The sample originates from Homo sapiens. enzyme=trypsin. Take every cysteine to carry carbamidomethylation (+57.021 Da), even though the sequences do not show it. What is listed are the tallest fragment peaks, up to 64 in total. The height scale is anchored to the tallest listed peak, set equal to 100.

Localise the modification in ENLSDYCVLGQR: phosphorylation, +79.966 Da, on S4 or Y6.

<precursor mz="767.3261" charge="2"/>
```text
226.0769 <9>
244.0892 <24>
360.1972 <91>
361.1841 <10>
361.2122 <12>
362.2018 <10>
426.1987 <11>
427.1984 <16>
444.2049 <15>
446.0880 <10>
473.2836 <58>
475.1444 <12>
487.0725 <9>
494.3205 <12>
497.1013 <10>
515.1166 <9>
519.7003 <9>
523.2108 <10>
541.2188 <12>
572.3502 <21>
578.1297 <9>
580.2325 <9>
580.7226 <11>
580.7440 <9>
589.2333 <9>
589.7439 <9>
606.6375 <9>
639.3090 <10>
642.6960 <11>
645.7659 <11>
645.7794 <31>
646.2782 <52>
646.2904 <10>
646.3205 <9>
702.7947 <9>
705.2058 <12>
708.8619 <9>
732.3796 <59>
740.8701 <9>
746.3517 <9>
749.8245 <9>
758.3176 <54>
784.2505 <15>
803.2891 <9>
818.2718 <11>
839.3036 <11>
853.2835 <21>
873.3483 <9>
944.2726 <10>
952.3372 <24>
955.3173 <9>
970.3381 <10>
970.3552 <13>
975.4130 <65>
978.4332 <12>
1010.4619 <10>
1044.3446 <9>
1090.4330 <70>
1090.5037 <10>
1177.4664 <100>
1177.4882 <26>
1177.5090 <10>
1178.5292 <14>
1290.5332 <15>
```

The site is Y6: ENLSDY[Phospho]CVLGQR. Putting the modification on Y6 matches b4 at 444.2049, y7 at 975.4130 and y8 at 1090.4330; putting it on S4 does not.

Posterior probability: 0.99
Matched peaks: 244.09 -> b2, 360.20 -> y3, 426.20 -> b4-H2O, 444.20 -> b4, 473.28 -> y4, 541.22 -> b5-H2O, 572.35 -> y5, 580.23 -> y9-H2O++, 580.72 -> y9-NH3++, 589.23 -> y9++, 645.78 -> y10++, 702.79 -> y11++, 732.38 -> y6, 758.32 -> precursor-H2O++, 784.25 -> b6-H2O, 944.27 -> b7-H2O, 975.41 -> y7, 1044.34 -> b8-NH3, 1090.43 -> y8, 1177.47 -> y9, 1290.53 -> y10